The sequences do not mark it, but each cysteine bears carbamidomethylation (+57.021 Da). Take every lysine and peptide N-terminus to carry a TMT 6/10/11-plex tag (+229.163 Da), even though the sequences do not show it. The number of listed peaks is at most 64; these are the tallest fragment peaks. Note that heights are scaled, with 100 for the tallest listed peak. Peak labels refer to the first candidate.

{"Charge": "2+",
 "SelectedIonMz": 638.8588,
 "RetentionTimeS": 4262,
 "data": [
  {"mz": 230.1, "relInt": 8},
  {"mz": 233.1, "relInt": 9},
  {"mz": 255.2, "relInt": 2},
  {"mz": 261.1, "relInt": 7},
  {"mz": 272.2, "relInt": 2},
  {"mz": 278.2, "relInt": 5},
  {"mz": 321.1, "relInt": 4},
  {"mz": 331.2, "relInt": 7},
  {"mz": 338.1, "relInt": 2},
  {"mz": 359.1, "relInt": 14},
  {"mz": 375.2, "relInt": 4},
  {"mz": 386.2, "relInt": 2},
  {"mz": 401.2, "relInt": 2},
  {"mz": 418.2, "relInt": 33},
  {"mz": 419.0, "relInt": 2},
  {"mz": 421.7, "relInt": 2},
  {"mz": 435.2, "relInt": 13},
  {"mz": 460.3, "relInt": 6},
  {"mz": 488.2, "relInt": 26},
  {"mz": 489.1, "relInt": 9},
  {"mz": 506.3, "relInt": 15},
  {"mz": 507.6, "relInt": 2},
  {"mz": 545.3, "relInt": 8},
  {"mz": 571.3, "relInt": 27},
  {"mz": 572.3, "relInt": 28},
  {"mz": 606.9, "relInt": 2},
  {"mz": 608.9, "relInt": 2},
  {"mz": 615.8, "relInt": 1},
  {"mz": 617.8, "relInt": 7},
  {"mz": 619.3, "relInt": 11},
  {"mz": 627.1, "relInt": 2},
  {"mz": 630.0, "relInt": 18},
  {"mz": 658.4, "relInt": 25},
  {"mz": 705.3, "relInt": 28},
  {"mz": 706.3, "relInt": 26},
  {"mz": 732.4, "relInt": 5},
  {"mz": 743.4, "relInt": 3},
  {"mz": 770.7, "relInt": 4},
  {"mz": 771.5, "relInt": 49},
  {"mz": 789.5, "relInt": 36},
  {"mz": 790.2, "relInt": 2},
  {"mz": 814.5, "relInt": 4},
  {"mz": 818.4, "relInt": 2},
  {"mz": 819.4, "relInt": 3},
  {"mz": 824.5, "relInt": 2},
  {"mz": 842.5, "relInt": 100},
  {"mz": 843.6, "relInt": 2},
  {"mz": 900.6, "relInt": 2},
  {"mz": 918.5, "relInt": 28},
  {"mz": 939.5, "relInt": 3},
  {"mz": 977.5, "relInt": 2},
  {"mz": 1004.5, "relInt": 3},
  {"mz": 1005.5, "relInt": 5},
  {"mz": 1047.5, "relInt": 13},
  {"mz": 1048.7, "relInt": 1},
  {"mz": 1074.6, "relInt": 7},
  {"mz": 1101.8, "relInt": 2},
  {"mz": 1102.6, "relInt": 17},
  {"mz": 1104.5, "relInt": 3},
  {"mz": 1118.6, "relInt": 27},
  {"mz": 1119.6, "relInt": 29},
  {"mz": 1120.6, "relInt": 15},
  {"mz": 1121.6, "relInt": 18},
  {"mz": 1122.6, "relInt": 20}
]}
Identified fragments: {"321.1": "y2-NH3", "331.2": "a1", "359.1": "b1", "418.2": "y3-NH3", "419.0": "y3-NH3 isotope", "435.2": "y3", "460.3": "a2", "488.2": "b2", "489.1": "b2 isotope", "506.3": "y4", "545.3": "b3", "619.3": "y5", "630.0": "p-H2O^2+", "658.4": "b4", "732.4": "y6", "743.4": "a5", "771.5": "b5", "789.5": "y7", "814.5": "a6", "824.5": "b6-H2O", "842.5": "b6", "843.6": "b6 isotope", "918.5": "y8", "939.5": "b7", "1074.6": "a8", "1102.6": "b8"}
Leading candidate: EEGLLAPYR (99%)
Protein's organism: Homo sapiens

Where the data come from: The sample analysed here came from Homo sapiens. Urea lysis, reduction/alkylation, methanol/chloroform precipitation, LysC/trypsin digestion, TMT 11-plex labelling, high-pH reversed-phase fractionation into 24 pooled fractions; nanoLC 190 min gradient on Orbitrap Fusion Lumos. Conditions of this sample: run type: fraction series; strain: Jurkat; material: cells; health: T-cell acute lymphoblastic leukemia cell line; time: 4 hours; tmt channels: vehicle (DMSO) x3, ALV1 1 µM, ALV2 1 µM; fraction: 7. Peptides were produced with trypsin as the protease. Tandem mass spectra were obtained on Orbitrap Fusion Lumos by means of CID fragmentation. Fragments were measured at unit resolution, so match them within 0.5 m/z.